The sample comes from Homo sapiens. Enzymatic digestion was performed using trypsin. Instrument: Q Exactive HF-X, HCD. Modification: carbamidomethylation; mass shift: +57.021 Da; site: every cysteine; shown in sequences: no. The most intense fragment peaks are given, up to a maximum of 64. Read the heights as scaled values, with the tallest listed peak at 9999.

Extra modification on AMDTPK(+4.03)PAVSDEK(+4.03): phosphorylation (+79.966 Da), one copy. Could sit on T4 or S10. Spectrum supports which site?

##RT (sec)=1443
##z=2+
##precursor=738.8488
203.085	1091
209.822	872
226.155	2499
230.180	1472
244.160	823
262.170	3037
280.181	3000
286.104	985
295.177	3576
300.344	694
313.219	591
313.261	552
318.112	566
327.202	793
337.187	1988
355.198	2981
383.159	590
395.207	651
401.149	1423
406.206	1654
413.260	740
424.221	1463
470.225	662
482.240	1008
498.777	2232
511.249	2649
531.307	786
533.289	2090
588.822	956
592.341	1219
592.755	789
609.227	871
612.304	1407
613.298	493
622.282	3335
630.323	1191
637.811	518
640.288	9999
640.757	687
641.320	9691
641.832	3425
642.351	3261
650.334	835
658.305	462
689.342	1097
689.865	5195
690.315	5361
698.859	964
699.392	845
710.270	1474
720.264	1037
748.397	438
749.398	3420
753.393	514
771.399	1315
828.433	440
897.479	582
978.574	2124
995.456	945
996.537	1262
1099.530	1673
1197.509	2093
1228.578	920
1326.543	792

The ions y4 at 482.240, y7 at 749.398 and y9 at 978.574 fit T4 and not S10. Localized to T4: AMDT(+79.97)PK(+4.03)PAVSDEK(+4.03).

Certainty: 99%
Assigned peaks: 203.085 is b2 | 262.170 is y2-H2O | 280.181 is y2 | 318.112 is b3 | 355.198 is internal-PAVS | 395.207 is y3 | 401.149 is b4-H3PO4 | 470.225 is internal-PAVSD | 482.240 is y4 | 531.307 is y10-H3PO4 2+ | 588.822 is y11-H3PO4 2+ | 630.323 is b6-H3PO4 | 637.811 is y11 2+ | 689.865 is prec-H3PO4 2+ | 749.398 is y7 | 897.479 is b9-H3PO4 | 978.574 is y9 | 995.456 is b9 | 1099.530 is b11-H3PO4 | 1197.509 is b11 | 1228.578 is b12-H3PO4